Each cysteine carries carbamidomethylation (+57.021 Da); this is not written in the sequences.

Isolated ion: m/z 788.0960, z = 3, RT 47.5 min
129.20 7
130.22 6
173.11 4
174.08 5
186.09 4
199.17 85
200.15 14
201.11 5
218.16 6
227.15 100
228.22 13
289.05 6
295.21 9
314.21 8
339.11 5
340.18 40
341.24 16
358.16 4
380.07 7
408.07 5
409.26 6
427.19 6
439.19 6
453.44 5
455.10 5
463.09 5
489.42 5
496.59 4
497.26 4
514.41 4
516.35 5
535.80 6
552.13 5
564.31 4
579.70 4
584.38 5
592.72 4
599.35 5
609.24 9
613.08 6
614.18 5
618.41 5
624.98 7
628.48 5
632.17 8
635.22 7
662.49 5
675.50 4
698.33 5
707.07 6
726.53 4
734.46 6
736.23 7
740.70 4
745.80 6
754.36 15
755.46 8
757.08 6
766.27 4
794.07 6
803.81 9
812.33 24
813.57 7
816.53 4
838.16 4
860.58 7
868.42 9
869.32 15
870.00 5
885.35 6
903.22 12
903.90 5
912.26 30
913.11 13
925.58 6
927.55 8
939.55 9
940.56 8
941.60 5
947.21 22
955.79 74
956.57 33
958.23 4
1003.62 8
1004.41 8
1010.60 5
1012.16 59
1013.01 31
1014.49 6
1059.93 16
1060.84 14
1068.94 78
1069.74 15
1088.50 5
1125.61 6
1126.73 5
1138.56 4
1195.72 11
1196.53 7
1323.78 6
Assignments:
227.15  b2
199.17  a2
1068.94  y21 2+
955.79  y19 2+
1012.16  y20 2+
340.18  b3
912.26  y18 2+ or b18 2+
812.33  y16 2+
1059.93  y21-H2O 2+ or y21-NH3 2+
754.36  y7
1195.72  y12
609.24  b6-H2O
868.42  y17 2+
939.55  y9
314.21  b6 2+
755.46  y7 13C
1196.53  y12 13C
1323.78  y13
613.08  b12 2+
218.16  y2
289.05  y3
453.44  b4
662.49  y13 2+
584.38  b11 2+
1010.60  y10
358.16  y4-H2O
726.53  y14 2+
1138.56  y11
Best hit: IIIISSINGQKGQAGQTNYSAAK
Confidence: 99%
Modifications: none
Formula: C102H172N30O34
Calculated monoisotopic mass: 2361.2652 Da
Precursor mass error: +0.4 ppm
Backbone bonds with an ion: 14 of 22
Order taken from the database: N8-G9, G15-Q16, T17-S20, A22-K23

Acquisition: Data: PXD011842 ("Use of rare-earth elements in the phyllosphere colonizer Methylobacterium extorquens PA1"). Taxonomy: Methylorubrum extorquens PA1. Experimental condition: strain: PA1; material: bacterial cells; setting: in planta (Arabidopsis thaliana phyllosphere). The protease here was trypsin. Peptides were fragmented with HCD and the spectra were recorded on Orbitrap Fusion. Fragment m/z values are accurate only to about 0.5.